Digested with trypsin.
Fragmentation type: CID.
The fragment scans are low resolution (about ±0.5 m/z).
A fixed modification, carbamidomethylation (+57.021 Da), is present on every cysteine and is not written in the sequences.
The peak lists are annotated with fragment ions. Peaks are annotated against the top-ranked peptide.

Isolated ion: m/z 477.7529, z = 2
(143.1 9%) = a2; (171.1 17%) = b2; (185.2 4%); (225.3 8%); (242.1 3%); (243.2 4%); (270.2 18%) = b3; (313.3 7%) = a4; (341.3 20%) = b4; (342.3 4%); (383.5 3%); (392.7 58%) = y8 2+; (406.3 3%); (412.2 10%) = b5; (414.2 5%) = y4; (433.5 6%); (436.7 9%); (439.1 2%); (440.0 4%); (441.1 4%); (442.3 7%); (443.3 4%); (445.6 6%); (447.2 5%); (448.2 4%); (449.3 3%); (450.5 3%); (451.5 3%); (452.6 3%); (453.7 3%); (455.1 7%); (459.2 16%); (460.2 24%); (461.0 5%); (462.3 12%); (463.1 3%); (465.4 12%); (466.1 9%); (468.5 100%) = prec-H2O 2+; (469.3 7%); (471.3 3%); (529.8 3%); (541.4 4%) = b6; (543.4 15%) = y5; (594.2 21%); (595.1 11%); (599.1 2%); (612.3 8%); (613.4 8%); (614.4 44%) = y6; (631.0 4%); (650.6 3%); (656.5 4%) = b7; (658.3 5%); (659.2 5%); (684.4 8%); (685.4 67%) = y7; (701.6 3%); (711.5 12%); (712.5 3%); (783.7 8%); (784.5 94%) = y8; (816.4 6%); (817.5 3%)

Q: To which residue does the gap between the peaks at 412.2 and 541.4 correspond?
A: Taking the difference yields 129.2, in agreement with glutamate (E), residue mass 129.0.

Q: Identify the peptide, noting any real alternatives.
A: AVVAAEDSGK[+8.0142]
Match probability: 99%

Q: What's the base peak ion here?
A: You are looking at prec-H2O 2+ at m/z 468.5, which corresponds to the whole peptide after loss of water.

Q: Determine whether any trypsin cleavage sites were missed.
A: It has none.

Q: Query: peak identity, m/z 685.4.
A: At m/z 685.4: y7, corresponding to the last 7 residues (AAEDSGK), charge 1+.

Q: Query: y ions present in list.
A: y4, y5, y6, y7 and y8.